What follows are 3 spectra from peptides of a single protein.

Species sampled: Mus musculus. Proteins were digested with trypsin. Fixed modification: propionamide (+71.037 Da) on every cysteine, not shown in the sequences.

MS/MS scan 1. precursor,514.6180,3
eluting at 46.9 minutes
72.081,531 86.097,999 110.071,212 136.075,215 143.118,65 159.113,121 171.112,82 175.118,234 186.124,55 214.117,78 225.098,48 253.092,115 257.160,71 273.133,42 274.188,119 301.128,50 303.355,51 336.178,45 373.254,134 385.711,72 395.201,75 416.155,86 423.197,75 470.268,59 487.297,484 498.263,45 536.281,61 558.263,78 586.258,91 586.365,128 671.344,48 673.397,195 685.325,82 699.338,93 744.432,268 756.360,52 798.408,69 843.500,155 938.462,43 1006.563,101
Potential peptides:
  LGIDHYVASVNVVR, secure
Peak identities:
72.081,531 [immonium V] 86.097,999 [immonium L/I] 110.071,212 [immonium H] 136.075,215 [immonium Y] 143.118,65 [a2] 159.113,121 [none] 171.112,82 [b2] 175.118,234 [y1] 186.124,55 [int VN-CO] 214.117,78 [int VN] 225.098,48 [int DH-CO] 253.092,115 [int DH] 257.160,71 [y2-NH3] 273.133,42 [int HY-CO] 274.188,119 [y2] 301.128,50 [int HY] 303.355,51 [none] 336.178,45 [none] 373.254,134 [y3] 385.711,72 [none] 395.201,75 [none] 416.155,86 [int DHY] 423.197,75 [int GIDH] 470.268,59 [y4-NH3] 487.297,484 [y4] 498.263,45 [none] 536.281,61 [b5] 558.263,78 [none] 586.258,91 [none] 586.365,128 [y5] 671.344,48 [a6] 673.397,195 [y6] 685.325,82 [none] 699.338,93 [b6] 744.432,268 [y7] 756.360,52 [none] 798.408,69 [b7] 843.500,155 [y8] 938.462,43 [b9-H2O] 1006.563,101 [y9]

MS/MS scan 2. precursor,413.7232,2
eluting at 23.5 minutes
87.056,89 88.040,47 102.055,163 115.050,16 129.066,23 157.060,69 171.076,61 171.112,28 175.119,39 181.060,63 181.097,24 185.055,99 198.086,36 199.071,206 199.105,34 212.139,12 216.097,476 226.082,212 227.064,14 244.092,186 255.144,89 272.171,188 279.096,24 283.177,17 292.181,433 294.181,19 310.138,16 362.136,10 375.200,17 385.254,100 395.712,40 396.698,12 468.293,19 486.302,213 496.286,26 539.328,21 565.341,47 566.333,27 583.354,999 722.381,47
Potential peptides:
  NEPTLPR, secure
Peak identities:
87.056,89 [a1] 88.040,47 [none] 102.055,163 [immonium E] 115.050,16 [none] 129.066,23 [none] 157.060,69 [none] 171.076,61 [none] 171.112,28 [none] 175.119,39 [y1] 181.060,63 [none] 181.097,24 [none] 185.055,99 [none] 198.086,36 [none] 199.071,206 [none] 199.105,34 [none] 212.139,12 [none] 216.097,476 [a2] 226.082,212 [b2-H2O] 227.064,14 [b2-NH3] 244.092,186 [b2] 255.144,89 [y2-NH3] 272.171,188 [y2] 279.096,24 [none] 283.177,17 [y5-H2O^2] 292.181,433 [y5^2] 294.181,19 [none] 310.138,16 [none] 362.136,10 [none] 375.200,17 [none] 385.254,100 [y3] 395.712,40 [none] 396.698,12 [none] 468.293,19 [y4-H2O] 486.302,213 [y4] 496.286,26 [none] 539.328,21 [none] 565.341,47 [y5-H2O] 566.333,27 [y5-NH3] 583.354,999 [y5] 722.381,47 [none]

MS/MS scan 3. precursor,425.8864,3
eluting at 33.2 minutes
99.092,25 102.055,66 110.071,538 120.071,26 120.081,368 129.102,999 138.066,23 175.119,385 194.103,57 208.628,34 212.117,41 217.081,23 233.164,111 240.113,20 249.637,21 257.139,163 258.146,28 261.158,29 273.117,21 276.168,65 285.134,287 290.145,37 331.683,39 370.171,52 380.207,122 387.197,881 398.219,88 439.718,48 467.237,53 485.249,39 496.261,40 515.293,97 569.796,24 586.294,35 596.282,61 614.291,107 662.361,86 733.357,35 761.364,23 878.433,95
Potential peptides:
  HFLSEFKPDR, secure
Peak identities:
99.092,25 [none] 102.055,66 [immonium E] 110.071,538 [immonium H] 120.071,26 [none] 120.081,368 [immonium F] 129.102,999 [none] 138.066,23 [none] 175.119,385 [y1] 194.103,57 [y3^2] 208.628,34 [none] 212.117,41 [none] 217.081,23 [int SE] 233.164,111 [int FL-CO] 240.113,20 [none] 249.637,21 [y4-NH3^2] 257.139,163 [a2] 258.146,28 [y4^2] 261.158,29 [int FL] 273.117,21 [y2-NH3] 276.168,65 [int FK] 285.134,287 [b2] 290.145,37 [y2] 331.683,39 [y5^2] 370.171,52 [y3-NH3] 380.207,122 [b3-H2O] 387.197,881 [y3] 398.219,88 [b3] 439.718,48 [y7^2] 467.237,53 [b4-H2O] 485.249,39 [b4] 496.261,40 [y8^2] 515.293,97 [y4] 569.796,24 [y9^2] 586.294,35 [a5] 596.282,61 [b5-H2O] 614.291,107 [b5] 662.361,86 [y5] 733.357,35 [none] 761.364,23 [b6] 878.433,95 [y7]

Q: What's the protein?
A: Rho GTPase-activating protein 36 (Arhgap36, B1AUC7).

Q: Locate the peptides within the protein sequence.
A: HFLSEFKPDR (63-72), NEPTLPR (159-165), LGIDHYVASVNVVR (391-404).

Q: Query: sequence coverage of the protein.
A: They account for 31 of the protein's 590 residues (5%).